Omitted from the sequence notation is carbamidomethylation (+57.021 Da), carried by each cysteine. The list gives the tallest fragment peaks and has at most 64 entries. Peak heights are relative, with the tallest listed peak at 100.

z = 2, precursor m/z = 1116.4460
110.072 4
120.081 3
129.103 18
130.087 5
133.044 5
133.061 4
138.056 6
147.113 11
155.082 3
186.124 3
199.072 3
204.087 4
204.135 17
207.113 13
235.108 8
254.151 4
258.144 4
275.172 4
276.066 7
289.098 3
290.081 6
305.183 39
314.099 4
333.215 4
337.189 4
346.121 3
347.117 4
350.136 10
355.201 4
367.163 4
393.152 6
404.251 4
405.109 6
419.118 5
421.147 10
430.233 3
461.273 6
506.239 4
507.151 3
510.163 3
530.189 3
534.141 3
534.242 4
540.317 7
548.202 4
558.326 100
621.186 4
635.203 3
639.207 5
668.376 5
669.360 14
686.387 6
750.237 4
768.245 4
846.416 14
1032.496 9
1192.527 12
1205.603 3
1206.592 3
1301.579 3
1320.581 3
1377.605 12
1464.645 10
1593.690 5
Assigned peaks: y1 +K 147.113, y2 +G 204.135, y3 +T 305.183, y4 +V 404.251, y5 +G 461.273, y6 +P 558.326, y7 +Q 686.387, y8 +C 846.416, y9 +W 1032.496, y10 +C 1192.527, y11 +Q 1320.581, y12 +G 1377.605, y13 +S 1464.645, y14 +E 1593.690, b2 +SF 235.108, b3 +D 350.136, b4 +C 510.163, b5 +E 639.207, b6 +E 768.245, y1-H2O 129.103, y1-NH3 130.087, y2-H2O 186.124, y6-H2O 540.317, y7-H2O 668.376, y7-NH3 669.360, b6-H2O 750.237, a2 207.113, internal PG 155.082, internal PGV 254.151, internal GVT 258.144, internal DC 276.066, internal QC 289.098, internal CE 290.081, internal GQC 346.121, internal CW 347.117, internal PGVT 355.201, internal DCE 405.109, internal CWC 507.151, imm. F 120.081, imm. C(cam) 133.044
Ranked matches:
* SFDCEESGQCWCQPGVTGK, probability 99%
Modified residues: only the fixed ones
Mass error: +2.5 ppm
Explained intensity: 81%
Protein match: Laminin subunit alpha-2 (LAMA2, P24043)
Organism: Homo sapiens
Precursor neutral mass: 2230.877 Da

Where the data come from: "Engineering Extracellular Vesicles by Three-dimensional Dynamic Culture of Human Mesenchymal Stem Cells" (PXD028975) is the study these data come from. The sample under study is from Homo sapiens. Recorded for this sample: strain: primary bone marrow mesenchymal stem cells; material: extracellular vesicles from conditioned medium; treatment: 3D dynamic aggregate culture; medium: alpha-MEM with 10% EV-depleted fetal bovine serum; extract: PEG precipitation, S-trap digest, high pH reversed-phase fractionation. Protein cleavage by trypsin. Recorded on Q Exactive HF.